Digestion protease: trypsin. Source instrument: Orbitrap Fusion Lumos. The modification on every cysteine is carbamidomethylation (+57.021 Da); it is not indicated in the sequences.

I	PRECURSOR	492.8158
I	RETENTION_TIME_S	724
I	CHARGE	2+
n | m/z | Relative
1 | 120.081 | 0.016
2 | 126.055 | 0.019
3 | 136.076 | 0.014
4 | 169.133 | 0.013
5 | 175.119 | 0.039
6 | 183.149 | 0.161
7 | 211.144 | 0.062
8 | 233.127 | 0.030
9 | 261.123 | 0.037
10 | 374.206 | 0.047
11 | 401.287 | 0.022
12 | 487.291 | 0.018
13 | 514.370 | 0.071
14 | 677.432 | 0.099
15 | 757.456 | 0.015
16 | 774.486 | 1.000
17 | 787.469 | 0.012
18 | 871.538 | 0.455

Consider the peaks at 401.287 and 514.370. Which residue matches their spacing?
gap=113.083; residue=leucine or isoleucine (L/I); residue mass=113.084

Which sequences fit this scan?
- LPPYIILR [99%]

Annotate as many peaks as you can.
y6: 774.486
y7: 871.538
a2: 183.149
y5: 677.432
y4: 514.370
b2: 211.144
internal PYI: 374.206
y1: 175.119
internal PY: 261.123
internal PY-CO: 233.127
y3: 401.287
internal PYII: 487.291
y6-NH3: 757.456
imm Y: 136.076

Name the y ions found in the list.
y1, y3, y4, y5, y6 and y7.

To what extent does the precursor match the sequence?
With a calculated m/z of 492.8157, the error comes to +0.3 ppm.